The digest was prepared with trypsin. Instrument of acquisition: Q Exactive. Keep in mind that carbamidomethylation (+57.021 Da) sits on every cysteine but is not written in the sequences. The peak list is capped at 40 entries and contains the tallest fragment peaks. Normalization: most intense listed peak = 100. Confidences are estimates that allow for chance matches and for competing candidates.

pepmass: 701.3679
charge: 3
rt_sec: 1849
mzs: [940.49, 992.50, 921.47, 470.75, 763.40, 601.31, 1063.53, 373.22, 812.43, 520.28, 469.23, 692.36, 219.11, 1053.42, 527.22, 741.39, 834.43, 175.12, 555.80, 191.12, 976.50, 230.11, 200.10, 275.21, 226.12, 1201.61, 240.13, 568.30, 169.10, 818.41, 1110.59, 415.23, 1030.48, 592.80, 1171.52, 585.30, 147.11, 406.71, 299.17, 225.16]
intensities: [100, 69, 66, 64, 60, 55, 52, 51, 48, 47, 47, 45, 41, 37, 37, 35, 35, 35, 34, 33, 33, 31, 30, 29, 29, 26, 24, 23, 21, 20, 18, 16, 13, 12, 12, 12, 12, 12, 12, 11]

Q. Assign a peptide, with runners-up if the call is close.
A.
1. LVRDGEAAQVAASAASASGDKK	0.99

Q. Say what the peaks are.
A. 147.11: y1 | 200.10: internal AQ | 230.11: internal AAS | 275.21: y2 | 299.17: internal AQV | 406.71: b8^2+ | 470.75: b9^2+ | 520.28: b10^2+ | 555.80: b11^2+ | 692.36: y7 | 741.39: b7 | 763.40: y8 | 812.43: b8 | 834.43: y9 | 921.47: y10 | 940.49: b9 | 992.50: y11 | 1063.53: y12 | 1110.59: b11

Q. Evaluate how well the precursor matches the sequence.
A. The deviation from the calculated m/z of 701.3661 is +2.6 ppm.